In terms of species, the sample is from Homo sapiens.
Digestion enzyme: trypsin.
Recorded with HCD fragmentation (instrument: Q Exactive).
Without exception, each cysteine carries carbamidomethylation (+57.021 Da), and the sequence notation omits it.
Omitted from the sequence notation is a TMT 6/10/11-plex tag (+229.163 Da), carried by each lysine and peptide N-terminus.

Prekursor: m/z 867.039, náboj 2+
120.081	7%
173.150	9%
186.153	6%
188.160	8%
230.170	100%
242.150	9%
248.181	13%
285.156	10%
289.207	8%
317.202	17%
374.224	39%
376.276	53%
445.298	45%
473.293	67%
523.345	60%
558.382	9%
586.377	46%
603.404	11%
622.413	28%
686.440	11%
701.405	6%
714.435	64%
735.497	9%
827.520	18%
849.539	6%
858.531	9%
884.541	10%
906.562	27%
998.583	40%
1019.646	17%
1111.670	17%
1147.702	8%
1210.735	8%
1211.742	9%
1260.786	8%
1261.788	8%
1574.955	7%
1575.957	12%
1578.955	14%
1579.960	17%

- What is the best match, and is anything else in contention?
  SGVLQLGNIVFK
Assignment confidence: 0.99
Close rivals: none found

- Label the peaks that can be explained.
  230.170 -> whole tag; 473.293 -> b3; 714.435 -> b5; 523.345 -> y2; 376.276 -> y1; 586.377 -> b4; 445.298 -> a3; 998.583 -> b8; 374.224 -> b2; 622.413 -> y3; 906.562 -> y6; 827.520 -> b6; 1111.670 -> b9; 317.202 -> b1; 1019.646 -> y7; 686.440 -> a5; 884.541 -> b7; 285.156 -> internal LGN; 242.150 -> internal LQ; 558.382 -> a4; 735.497 -> y4; 1211.742 -> b10+i; 858.531 -> prec-17^2; 289.207 -> a1; 1147.702 -> y8; 1210.735 -> b10; 1261.788 -> y9+i; 1260.786 -> y9; 120.081 -> imm(F); 849.539 -> y5

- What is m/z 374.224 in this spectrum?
  The peak at m/z 374.224 comes from b2, that is, the first 2 residues (SG), charge 1+.